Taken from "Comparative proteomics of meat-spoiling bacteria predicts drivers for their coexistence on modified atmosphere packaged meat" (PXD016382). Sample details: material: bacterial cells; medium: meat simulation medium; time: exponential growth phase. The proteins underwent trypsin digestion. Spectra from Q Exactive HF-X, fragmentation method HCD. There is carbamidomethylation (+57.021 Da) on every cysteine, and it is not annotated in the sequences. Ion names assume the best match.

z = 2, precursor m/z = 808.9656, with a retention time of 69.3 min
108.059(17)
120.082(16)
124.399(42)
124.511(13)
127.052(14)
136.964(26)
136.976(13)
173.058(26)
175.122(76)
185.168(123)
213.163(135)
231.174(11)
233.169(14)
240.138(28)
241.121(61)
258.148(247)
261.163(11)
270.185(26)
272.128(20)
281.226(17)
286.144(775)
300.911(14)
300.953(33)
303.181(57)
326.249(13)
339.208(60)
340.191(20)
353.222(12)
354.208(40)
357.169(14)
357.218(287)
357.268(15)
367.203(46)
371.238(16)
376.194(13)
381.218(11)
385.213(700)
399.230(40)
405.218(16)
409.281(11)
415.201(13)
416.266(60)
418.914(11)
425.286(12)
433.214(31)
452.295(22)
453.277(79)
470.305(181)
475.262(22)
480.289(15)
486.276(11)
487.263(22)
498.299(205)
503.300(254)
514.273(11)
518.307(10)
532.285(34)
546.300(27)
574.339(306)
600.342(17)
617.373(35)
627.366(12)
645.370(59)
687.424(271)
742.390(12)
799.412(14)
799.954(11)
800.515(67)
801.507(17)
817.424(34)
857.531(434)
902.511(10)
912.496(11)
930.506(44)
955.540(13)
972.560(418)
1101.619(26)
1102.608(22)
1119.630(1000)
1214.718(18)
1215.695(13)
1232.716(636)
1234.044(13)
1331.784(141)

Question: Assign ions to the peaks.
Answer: 1119.630 [y10] | 286.144 [b3] | 385.213 [b4] | 1232.716 [y11] | 857.531 [y8] | 972.560 [y9] | 574.339 [y5] | 357.218 [a4] | 687.424 [y6] | 503.300 [y4] | 258.148 [a3] | 498.299 [b5] | 470.305 [a5] | 1331.784 [y12] | 213.163 [internal IV] | 185.168 [internal IV-CO] | 175.122 [y1] | 800.515 [y7] | 416.266 [y3] | 645.370 [b6] | 303.181 [y2] | 367.203 [b4-H2O] | 930.506 [b9] | 399.230 [internal DGLL] | 617.373 [a6] | 817.424 [b8] | 433.214 [internal IFDG] | 1101.619 [y10-H2O] | 270.185 [internal GIV] | 173.058 [b2] | 475.262 [internal VIFD] | 1102.608 [y10-NH3] | 120.082 [imm(F)] | 480.289 [b5-H2O] | 799.412 [b8-H2O] | 233.169 [internal IF-CO] | 955.540 [y9-NH3] | 326.249 [internal IVI] | 1215.695 [y11-NH3] | 376.194 [internal IFD] | 742.390 [b7-H2O] | 261.163 [internal IF] | 486.276 [y4-NH3] | 912.496 [b9-H2O] | 799.954 [p-H2O²⁺] | 902.511 [a9]

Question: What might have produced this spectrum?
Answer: N(deam)GIVIFDGLLASLQR
Chance of being right: 99%

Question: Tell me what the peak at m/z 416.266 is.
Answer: The signal at m/z 416.266 is annotated y3: the last 3 residues (LQR), charge 1+.